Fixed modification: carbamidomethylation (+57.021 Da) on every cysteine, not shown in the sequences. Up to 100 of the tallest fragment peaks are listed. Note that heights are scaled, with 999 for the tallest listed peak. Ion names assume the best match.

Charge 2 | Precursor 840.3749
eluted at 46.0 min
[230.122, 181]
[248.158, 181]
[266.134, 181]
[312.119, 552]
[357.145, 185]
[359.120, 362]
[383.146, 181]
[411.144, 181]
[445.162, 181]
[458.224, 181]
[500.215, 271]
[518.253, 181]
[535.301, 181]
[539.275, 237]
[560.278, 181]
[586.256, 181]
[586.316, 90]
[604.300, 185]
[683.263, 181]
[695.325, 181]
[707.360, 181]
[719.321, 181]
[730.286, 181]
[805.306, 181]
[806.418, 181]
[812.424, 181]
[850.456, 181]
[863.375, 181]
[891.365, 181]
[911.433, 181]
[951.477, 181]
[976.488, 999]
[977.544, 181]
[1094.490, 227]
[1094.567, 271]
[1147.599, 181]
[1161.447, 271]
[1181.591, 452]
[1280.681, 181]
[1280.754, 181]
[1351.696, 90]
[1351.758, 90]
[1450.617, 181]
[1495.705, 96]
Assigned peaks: b3+ 359.120, y5+ 535.301, b5+ 586.256, y12++ 604.300, b7-NH3+ 683.263, y6+ 695.325, y8-H2O+ 863.375, y11+ 1094.490
Proposed peptide: NDENLGGVEGCMSAVK - 0.90
Mass error: +3.7 ppm
Share of listed intensity explained: 17%
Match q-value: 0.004

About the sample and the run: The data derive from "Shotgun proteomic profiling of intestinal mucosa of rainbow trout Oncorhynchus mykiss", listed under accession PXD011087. The sample was prepared from Oncorhynchus mykiss. Conditions of this sample: material: posterior intestinal mucosa; treatment: Yersinia ruckeri biotype 1 (CSF007-82) bath exposure; time: 3 days post exposure; extract: FASP tryptic digest. Digest: trypsin. Mass spectrometer: TripleTOF 5600.